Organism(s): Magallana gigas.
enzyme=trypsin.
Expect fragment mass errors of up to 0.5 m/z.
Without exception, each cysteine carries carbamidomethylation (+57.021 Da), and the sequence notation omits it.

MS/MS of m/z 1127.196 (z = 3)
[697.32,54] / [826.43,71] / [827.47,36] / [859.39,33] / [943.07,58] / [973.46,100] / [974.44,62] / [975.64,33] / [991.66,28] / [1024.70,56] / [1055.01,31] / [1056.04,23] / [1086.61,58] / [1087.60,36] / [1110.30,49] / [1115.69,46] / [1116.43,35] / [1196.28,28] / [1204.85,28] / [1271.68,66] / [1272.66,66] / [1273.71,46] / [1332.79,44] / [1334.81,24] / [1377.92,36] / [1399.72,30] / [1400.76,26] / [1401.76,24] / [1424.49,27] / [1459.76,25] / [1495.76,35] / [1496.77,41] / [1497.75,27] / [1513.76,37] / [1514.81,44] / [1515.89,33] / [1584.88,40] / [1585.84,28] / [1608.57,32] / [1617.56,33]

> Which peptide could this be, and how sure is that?
YENKPNICVTLYGDGAANQGQLFEAYNMAK
Confidence in the match: 99%

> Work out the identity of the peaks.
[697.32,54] y6 / [826.43,71] y7 / [827.47,36] y7 isotope / [859.39,33] b7 / [943.07,58] y18(2+) / [973.46,100] y8 / [974.44,62] y8 isotope / [975.64,33] ? / [991.66,28] ? / [1024.70,56] y19(2+) / [1055.01,31] b19(2+) / [1056.04,23] ? / [1086.61,58] y9 / [1087.60,36] y9 isotope / [1110.30,49] ? / [1115.69,46] ? / [1116.43,35] ? / [1196.28,28] ? / [1204.85,28] ? / [1271.68,66] y11 / [1272.66,66] y11 isotope / [1273.71,46] ? / [1332.79,44] b11 / [1334.81,24] ? / [1377.92,36] b25(2+) / [1399.72,30] y12 / [1400.76,26] y12 isotope / [1401.76,24] ? / [1424.49,27] ? / [1459.76,25] ? / [1495.76,35] b12 / [1496.77,41] ? / [1497.75,27] ? / [1513.76,37] y13 / [1514.81,44] y13 isotope / [1515.89,33] ? / [1584.88,40] y14 / [1585.84,28] y14 isotope / [1608.57,32] ? / [1617.56,33] b29(2+)

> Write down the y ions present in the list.
y6, y7, y8, y9, y11, y12, y13, y14, y18 and y19.

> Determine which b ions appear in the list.
b7, b11, b12, b19, b25 and b29.